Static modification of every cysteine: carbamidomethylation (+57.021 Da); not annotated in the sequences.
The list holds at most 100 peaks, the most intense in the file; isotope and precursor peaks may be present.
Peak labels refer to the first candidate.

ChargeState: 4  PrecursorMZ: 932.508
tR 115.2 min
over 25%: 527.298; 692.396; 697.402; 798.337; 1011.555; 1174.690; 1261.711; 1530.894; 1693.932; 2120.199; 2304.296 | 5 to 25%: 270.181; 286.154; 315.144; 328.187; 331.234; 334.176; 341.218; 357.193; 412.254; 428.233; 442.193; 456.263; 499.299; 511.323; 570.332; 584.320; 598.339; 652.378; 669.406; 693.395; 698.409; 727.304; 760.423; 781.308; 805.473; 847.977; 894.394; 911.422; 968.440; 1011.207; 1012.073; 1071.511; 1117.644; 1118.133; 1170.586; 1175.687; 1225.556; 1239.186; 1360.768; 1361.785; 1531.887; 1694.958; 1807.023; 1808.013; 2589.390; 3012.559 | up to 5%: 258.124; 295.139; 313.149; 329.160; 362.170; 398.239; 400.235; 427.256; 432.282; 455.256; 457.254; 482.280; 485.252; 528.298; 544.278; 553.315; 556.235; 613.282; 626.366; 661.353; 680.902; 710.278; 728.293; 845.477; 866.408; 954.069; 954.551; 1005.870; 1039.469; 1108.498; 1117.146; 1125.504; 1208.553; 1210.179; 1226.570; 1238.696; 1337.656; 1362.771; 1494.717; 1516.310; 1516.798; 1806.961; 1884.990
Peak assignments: 1261.711 is y12, 2120.199 is y20, 1174.690 is y11, 1693.932 is y16, 692.396 is y6, 1530.894 is y15, 697.402 is b7, 2304.296 is y22, 527.298 is b5, 3012.559 is y29-H2O, 270.181 is b3, 428.233 is internal-WAGL, 1531.887 is y15+i, 1808.013 is y17+i, 584.320 is b6, 1175.687 is y11+i, 456.263 is b4, 1360.768 is y13, 2589.390 is y25, 1807.023 is y17, 669.406 is a7, 805.473 is y7, 328.187 is internal-LVD, 442.193 is internal-PSQE, 499.299 is a5, 693.395 is y6+i, 286.154 is internal-VW, 315.144 is internal-WAG, 698.409 is b7+i, 334.176 is internal-LYG, 331.234 is y3, 357.193 is internal-VWA, 313.149 is internal-PSQ, 1117.146 is y21^2, 362.170 is internal-PYT, 295.139 is internal-PSQ-H2O, 427.256 is internal-LVDV, 528.298 is b5+i, 1494.717 is b15, 556.235 is internal-PSQEN, 398.239 is internal-NALV, 258.124 is internal-WA, 680.902 is y13^2, 432.282 is y4
Peptide call: AVVWAGLPSQENGNALVDVLYGLVSPSGKLPYTIAK
Certainty: secure
Modified residues: none
Chemical formula: C172H272N42O50
Monoisotopic mass: 3726.0032 Da
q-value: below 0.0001

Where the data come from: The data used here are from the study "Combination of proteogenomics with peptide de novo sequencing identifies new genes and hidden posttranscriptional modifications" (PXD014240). The origin of the sample is Sordaria macrospora. Sample details: strain: R19027 (wild type); genotype: wild type; genome: PRJNA391581; material: mycelium; time: 7 days; medium: BMM liquid medium; method: trypsin digestion, pH 8. Enzyme: trypsin.